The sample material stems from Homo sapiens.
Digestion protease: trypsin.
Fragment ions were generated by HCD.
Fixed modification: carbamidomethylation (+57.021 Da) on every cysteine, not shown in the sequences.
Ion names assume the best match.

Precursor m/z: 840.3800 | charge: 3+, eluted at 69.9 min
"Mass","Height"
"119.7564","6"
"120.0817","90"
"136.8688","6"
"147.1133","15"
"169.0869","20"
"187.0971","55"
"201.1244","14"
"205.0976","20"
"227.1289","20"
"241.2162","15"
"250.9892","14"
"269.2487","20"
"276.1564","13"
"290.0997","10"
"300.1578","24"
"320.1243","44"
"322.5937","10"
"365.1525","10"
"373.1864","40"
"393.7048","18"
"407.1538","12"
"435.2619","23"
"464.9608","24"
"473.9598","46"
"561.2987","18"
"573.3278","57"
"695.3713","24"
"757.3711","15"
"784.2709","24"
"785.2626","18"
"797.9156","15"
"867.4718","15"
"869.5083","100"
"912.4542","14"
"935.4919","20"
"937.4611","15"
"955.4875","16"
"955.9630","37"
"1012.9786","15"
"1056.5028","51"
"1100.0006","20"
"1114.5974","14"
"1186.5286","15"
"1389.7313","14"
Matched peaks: 120.0817 Imm-F | 147.1133 y(1) | 201.1244 internal TV | 205.0976 b(2) | 276.1564 y(2) | 290.0997 internal DSS | 320.1243 b(3) | 407.1538 b(4) | 435.2619 y(8)^2 | 573.3278 y(5) | 695.3713 y(14)^2 | 869.5083 y(8) | 1012.9786 y(20)^2 | 1056.5028 y(21)^2 | 1100.0006 y(22)^2 | 1114.5974 y(11) | 1186.5286 b(24)^2 | 1389.7313 y(14)
Rank 1: FGDSSDSDNGFSSTGSTPAKPTVEK selected as M+1
How sure: 0.70
Could also be: FGDSSDSDN(+0.98)GFSSTGSTPAKPTVEK (0.20)
Deamidation and a 13C precursor both add about 1 Da.
Source protein: m7GpppN-mRNA hydrolase (DCP2, Q8IU60) | Residues: 243-267 | Species: Homo sapiens